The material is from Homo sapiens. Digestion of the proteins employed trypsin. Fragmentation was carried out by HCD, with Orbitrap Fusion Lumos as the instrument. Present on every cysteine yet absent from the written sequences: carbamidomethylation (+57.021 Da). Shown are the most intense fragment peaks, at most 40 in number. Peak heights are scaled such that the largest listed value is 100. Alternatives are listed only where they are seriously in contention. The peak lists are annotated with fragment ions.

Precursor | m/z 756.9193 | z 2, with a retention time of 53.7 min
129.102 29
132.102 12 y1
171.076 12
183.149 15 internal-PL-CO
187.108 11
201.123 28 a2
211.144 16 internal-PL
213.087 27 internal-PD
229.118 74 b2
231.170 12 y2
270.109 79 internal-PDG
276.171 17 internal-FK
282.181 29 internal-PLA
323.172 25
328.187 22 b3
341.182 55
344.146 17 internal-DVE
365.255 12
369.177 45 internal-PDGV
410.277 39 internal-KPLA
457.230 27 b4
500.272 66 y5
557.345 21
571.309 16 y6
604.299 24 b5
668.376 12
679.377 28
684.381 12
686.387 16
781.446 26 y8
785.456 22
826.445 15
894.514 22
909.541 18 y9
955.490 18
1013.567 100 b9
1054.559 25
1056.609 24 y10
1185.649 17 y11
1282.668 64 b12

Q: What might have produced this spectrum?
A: {"LDVEFKPLAPDGVL": "99%"}

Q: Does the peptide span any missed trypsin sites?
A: None were missed.

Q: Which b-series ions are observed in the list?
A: b2, b3, b4, b5, b9 and b12.

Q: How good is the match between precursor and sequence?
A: The calculated m/z equals 756.9190; accordingly, the error equals +0.3 ppm.